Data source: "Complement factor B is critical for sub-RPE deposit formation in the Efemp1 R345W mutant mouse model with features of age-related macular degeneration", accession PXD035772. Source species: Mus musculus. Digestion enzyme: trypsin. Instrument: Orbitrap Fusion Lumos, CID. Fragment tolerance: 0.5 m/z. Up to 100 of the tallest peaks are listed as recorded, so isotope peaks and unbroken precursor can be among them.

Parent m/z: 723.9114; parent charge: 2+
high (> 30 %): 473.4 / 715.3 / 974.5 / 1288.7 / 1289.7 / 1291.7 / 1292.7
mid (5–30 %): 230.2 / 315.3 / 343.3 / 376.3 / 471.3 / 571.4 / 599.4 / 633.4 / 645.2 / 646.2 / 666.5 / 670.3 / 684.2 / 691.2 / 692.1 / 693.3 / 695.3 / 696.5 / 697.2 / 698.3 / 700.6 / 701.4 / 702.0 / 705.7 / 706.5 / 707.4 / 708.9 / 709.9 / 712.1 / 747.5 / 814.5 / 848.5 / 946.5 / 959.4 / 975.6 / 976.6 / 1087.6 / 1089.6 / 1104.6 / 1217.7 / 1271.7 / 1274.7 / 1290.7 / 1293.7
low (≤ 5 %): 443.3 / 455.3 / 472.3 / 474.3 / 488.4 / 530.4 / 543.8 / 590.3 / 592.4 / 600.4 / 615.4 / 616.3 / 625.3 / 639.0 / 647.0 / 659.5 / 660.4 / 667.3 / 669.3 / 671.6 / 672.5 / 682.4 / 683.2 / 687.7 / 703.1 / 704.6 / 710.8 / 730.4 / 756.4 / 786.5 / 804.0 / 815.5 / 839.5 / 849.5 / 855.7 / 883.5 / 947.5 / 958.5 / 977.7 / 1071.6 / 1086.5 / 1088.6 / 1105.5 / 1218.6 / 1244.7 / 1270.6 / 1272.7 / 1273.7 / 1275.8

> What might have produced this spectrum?
[TMT6plex]-LQQTNC[Carbamidomethyl]PK[TMT6plex] [high, 99%]

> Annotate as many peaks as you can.
ion	m/z
prec-H2O(2+)	715.3
y2	473.4
b6	974.5
y7	1104.6
y5	848.5
b2	471.3
y6	976.6
b5	814.5
b3	599.4
b1	343.3
b4	700.6
y1	376.3
y3	633.4
y4	747.5
y7-NH3	1087.6
a6	946.5
a1	315.3
y6-NH3	959.4
b6 isotope	975.6
b4 isotope	701.4
a3	571.4
y3-H2O	615.4
y2 isotope	474.3
y7 isotope	1105.5
b5 isotope	815.5
y5 isotope	849.5
b2 isotope	472.3
b7	1071.6
y7-H2O	1086.5
a4	672.5
y6 isotope	977.7
y2-H2O	455.3
y7-NH3 isotope	1088.6
b4-H2O	682.4
y6-H2O	958.5
b3 isotope	600.4
a5	786.5
a2	443.3
y4-NH3	730.4

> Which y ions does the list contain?
y1, y2, y3, y4, y5, y6 and y7.

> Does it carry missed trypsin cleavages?
Zero missed sites.

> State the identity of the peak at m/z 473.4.
The ion at m/z 473.4 is y2, corresponding to the last 2 residues (PK), charge 1+.